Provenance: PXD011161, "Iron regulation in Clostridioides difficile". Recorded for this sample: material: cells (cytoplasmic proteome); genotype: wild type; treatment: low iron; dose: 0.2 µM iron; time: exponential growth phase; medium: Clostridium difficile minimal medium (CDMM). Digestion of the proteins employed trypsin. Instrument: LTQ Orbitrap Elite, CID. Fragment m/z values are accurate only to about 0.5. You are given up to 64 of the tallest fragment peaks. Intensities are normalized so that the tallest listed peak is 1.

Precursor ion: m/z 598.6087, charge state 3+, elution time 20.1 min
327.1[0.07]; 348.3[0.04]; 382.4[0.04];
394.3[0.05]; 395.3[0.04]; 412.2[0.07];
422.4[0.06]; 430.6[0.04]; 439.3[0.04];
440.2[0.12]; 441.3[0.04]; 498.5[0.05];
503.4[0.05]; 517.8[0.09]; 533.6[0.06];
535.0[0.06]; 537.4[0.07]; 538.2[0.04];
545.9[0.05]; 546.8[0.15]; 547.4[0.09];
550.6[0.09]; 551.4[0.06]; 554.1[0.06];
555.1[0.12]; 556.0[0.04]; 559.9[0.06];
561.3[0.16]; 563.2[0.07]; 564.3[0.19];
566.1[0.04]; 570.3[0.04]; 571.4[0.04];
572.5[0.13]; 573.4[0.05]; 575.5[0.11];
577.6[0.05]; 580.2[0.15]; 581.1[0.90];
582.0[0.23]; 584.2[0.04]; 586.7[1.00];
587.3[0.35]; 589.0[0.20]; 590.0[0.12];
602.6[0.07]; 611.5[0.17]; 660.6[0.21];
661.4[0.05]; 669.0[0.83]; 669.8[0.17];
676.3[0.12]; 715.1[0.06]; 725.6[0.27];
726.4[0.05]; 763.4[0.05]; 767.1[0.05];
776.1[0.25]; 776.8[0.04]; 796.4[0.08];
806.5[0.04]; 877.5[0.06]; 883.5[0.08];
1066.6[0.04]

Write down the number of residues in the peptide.
Number of residues: 16.

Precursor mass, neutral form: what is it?
From (m/z − 1.00728) × 3 we get 1792.804 Da.

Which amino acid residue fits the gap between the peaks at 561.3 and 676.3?
Delta = 115.0; match: aspartate (D) (residue mass 115.0).

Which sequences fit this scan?
ENTLDESKNSDNVNSK
Certainty: 99%

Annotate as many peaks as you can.
- y3, 348.3
- y5, 561.3
- y6, 676.3
- y7, 763.4
- y8, 877.5
- y8++, 439.3
- y9++, 503.4
- y10++, 546.8
- y11++, 611.5
- y12++, 669.0
- y13++, 725.6
- y14++, 776.1
- y14+++, 517.8
- b10++, 559.9
- b3-H2O, 327.1
- b4-H2O, 440.2
- b5-H2O, 555.1
- b5-H2O iso1, 556.0